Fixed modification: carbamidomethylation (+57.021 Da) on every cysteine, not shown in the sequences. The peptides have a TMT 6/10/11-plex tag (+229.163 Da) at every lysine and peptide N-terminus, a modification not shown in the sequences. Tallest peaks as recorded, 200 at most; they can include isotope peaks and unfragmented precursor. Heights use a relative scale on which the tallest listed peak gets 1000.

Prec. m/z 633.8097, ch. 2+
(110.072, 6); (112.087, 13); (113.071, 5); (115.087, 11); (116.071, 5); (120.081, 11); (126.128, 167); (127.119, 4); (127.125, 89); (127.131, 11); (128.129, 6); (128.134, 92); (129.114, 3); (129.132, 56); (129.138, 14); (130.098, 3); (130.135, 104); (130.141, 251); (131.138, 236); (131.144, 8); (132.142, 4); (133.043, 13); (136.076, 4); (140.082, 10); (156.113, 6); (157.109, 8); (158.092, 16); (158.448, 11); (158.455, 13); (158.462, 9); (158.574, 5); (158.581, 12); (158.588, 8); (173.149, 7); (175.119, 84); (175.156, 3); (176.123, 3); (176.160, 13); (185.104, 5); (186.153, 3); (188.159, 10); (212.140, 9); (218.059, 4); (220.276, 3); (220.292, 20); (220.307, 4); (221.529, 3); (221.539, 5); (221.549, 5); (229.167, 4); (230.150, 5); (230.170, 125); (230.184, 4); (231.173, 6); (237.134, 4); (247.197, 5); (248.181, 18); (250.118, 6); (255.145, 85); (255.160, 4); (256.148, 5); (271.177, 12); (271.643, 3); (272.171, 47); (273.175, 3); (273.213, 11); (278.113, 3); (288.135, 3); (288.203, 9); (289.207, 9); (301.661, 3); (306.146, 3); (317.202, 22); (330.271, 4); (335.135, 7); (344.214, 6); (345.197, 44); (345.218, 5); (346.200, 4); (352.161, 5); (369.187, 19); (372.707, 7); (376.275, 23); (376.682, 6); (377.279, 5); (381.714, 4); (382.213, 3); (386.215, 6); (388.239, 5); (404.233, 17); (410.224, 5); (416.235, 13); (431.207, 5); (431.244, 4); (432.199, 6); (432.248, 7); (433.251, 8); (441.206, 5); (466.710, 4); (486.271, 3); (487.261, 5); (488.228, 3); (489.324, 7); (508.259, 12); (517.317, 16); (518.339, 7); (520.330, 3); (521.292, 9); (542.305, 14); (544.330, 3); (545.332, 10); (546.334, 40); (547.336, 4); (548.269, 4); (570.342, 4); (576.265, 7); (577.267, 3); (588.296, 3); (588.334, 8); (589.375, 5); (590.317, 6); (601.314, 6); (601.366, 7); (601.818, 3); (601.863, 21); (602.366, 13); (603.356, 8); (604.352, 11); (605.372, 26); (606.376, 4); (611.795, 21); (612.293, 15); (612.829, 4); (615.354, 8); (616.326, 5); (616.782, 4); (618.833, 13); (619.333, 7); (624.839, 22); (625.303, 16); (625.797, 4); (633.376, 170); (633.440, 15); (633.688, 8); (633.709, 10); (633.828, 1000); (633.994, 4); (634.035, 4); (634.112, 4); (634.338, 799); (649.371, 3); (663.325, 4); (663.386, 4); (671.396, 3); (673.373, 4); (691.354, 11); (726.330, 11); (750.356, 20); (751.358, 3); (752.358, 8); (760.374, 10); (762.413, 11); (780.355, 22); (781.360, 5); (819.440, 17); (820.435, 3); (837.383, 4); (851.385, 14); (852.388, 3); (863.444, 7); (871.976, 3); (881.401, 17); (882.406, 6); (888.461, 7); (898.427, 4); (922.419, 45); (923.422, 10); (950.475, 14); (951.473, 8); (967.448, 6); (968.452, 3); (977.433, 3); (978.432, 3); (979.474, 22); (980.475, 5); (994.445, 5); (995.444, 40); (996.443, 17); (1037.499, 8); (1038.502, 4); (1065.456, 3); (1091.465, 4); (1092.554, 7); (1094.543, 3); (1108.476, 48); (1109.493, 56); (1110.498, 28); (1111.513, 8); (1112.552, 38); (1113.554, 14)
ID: DACGFTNPR
Confidence: near certain
Could also be: nothing close
Formula: C50[13C]4H84N15[15N]O17S
Monoisotopic mass: 1265.6026 Da
Matched intensity: 36%
Bond coverage: 7 of 8
Fragment matches: 112.087 [immonium R-NH3]; 120.081 [immonium F]; 126.128 [tag reporter]; 127.119 [tag reporter]; 127.125 [tag reporter]; 127.131 [tag reporter]; 128.129 [tag reporter]; 128.134 [tag reporter]; 129.114 [immonium R]; 129.132 [tag reporter]; 129.138 [tag reporter]; 130.135 [tag reporter]; 130.141 [tag reporter]; 131.138 [tag reporter]; 131.144 [tag reporter]; 132.142 [tag reporter 13C]; 133.043 [immonium C(cam)]; 157.109 [y1-H2O]; 158.092 [y1-NH3]; 175.119 [y1]; 176.123 [y1 13C]; 230.170 [intact tag]; 231.173 [intact tag 13C]; 255.145 [y2-NH3]; 256.148 [y2-NH3 13C]; 272.171 [y2]; 273.175 [y2 13C]; 288.135 [internal GFT-H2O]; 306.146 [internal GFT]; 317.202 [a1]; 345.197 [b1]; 346.200 [b1 13C]; 369.187 [y3-NH3]; 386.215 [y3]; 388.239 [a2]; 416.235 [b2]; 487.261 [y4]; 548.269 [a3]; 576.265 [b3]; 577.267 [b3 13C]; 616.326 [y5-H2O]; 691.354 [y6]; 752.358 [a5]; 780.355 [b5]; 781.360 [b5 13C]; 851.385 [y7]; 852.388 [y7 13C]; 881.401 [b6]; 882.406 [b6 13C]; 922.419 [y8]; 923.422 [y8 13C]; 967.448 [a7]; 968.452 [a7 13C]; 977.433 [b7-H2O]; 978.432 [b7-H2O 13C]; 995.444 [b7]; 996.443 [b7 13C]

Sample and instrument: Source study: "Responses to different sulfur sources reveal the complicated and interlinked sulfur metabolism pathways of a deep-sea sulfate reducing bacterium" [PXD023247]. This sample is of Oceanidesulfovibrio marinus origin. The sample: run type: fraction series; strain: CS1; material: cells. Proteolysis was carried out with trypsin. Data were collected with HCD fragmentation on Q Exactive Plus.